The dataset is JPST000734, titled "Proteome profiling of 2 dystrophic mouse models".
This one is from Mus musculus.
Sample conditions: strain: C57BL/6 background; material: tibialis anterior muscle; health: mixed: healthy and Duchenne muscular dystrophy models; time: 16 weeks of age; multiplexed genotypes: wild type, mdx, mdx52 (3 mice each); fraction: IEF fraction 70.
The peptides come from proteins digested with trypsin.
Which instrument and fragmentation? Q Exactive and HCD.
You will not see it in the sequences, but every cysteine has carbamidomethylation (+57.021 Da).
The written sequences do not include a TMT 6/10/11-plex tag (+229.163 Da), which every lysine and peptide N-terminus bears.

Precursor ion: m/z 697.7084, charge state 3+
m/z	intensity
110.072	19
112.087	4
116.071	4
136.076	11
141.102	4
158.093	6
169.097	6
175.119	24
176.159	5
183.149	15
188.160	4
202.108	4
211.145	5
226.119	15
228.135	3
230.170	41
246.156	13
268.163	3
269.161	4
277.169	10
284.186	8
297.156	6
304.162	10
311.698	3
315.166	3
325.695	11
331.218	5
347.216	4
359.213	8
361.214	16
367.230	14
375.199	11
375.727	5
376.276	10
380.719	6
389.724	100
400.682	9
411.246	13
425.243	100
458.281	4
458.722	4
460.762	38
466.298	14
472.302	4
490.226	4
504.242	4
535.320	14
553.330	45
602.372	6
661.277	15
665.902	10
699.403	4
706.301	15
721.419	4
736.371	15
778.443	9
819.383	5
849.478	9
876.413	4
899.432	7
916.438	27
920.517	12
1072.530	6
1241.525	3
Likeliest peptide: HVSPAGAAVGVPLSEDEAR 99%
Modified residues: only the fixed ones
Calculated monoisotopic mass: 2090.0959 Da
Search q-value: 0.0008
Protein's organism: Mus musculus
Order taken from the database: G10-V11, S14-E15
Ions assigned:
110.072: Imm-H
112.087: Imm-R-NH3
141.102: internal-PA-CO
158.093: y1-NH3
169.097: internal-PA
175.119: y1
183.149: internal-PL-CO
211.145: internal-PL
226.119: internal-PAG
228.135: internal-AVG
230.170: tag ion
246.156: y2
268.163: b3-H2O++
277.169: b3++
297.156: internal-PAGA
325.695: b4++
361.214: b5++
367.230: b1
375.199: y3
380.719: b6-H2O++
389.724: b6++
425.243: b7++
458.722: y8++
460.762: b8++
466.298: b2
490.226: y4
535.320: b3-H2O
553.330: b3
706.301: y6
721.419: b5
778.443: b6
819.383: y7
849.478: b7
916.438: y8
920.517: b8
1072.530: y10